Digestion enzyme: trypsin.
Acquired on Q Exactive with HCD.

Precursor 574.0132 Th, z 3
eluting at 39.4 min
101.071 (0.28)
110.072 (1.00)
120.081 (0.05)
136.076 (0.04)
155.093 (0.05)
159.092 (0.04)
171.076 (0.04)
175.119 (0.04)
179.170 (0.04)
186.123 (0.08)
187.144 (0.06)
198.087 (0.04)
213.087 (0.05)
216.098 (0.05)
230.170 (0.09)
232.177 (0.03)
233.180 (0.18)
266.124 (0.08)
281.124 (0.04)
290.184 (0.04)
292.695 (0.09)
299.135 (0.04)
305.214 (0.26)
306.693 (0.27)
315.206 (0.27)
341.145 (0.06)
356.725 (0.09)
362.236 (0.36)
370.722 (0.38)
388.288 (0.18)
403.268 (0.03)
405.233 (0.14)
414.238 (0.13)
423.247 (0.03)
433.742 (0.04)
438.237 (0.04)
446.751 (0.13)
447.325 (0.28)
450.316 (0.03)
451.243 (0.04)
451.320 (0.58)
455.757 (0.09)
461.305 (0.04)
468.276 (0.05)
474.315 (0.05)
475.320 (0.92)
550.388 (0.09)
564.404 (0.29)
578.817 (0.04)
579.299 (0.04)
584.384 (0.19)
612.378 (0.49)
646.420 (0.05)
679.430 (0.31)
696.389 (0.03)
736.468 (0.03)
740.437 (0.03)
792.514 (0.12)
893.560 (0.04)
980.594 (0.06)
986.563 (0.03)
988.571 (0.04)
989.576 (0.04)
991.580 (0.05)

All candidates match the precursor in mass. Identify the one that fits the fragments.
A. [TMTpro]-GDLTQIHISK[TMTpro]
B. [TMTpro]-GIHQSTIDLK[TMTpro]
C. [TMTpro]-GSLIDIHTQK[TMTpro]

Candidate B. How many b and y ions does each candidate match? 2 for A, 14 for B and 2 for C.

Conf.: very high, 99%
Identified fragments: 110.072: H immonium, 475.320: b2, 451.320: y1, 612.378: b3, 370.722: b4^2, 362.236: b1, 679.430: y3, 564.404: y2, 447.325: a2, 101.071: Q immonium, 306.693: b3^2, 305.214: tag ion, 584.384: a3, 405.233: b5-H2O^2, 414.238: b5^2, 792.514: y4, 455.757: b6-H2O^2, 266.124: int HQ, 980.594: y6, 216.098: int QS, 893.560: y5, 198.087: int QS-H2O, 578.817: b8^2, 740.437: b4